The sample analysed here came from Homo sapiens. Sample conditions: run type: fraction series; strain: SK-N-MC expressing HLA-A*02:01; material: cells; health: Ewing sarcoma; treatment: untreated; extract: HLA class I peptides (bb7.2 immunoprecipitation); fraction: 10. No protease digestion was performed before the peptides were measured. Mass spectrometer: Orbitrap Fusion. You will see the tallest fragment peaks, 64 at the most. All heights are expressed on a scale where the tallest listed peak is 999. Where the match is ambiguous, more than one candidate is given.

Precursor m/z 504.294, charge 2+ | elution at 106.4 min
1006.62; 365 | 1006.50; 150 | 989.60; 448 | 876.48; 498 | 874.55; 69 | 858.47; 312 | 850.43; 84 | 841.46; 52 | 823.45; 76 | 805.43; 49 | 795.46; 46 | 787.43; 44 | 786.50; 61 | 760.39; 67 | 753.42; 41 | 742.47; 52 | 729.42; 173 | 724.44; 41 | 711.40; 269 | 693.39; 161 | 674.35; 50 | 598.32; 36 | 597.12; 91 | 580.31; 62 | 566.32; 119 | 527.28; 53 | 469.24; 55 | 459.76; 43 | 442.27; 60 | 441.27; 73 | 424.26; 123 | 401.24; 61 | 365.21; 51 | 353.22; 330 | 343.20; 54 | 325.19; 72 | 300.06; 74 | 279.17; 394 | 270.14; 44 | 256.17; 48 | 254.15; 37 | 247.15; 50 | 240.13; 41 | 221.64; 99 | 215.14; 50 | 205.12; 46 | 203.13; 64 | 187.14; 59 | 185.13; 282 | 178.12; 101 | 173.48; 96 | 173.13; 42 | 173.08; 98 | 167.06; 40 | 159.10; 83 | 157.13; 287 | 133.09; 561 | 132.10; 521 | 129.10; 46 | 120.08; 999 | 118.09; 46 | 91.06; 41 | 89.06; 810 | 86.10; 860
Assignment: ALASVSSLFL (secure)
Mods: none | Explained intensity: 50% | Backbone bonds with an ion: 6 of 9 | Observed mass: 1006.573 Da | Residues whose order the peaks leave open: A1-L2, S6-L8
Labelled peaks: 120.08 (imm F), 86.10 (imm L/I), 132.10 (y1), 876.48 (b9), 279.17 (y2), 858.47 (b9-H2O), 157.13 (a2), 185.13 (b2), 711.40 (b8-H2O), 729.42 (b8), 424.26 (b5-H2O), 566.32 (y5), 823.45 (y8), 325.19 (b4-H2O), 442.27 (b5), 343.20 (b4), 256.17 (b3), 598.32 (b7-H2O)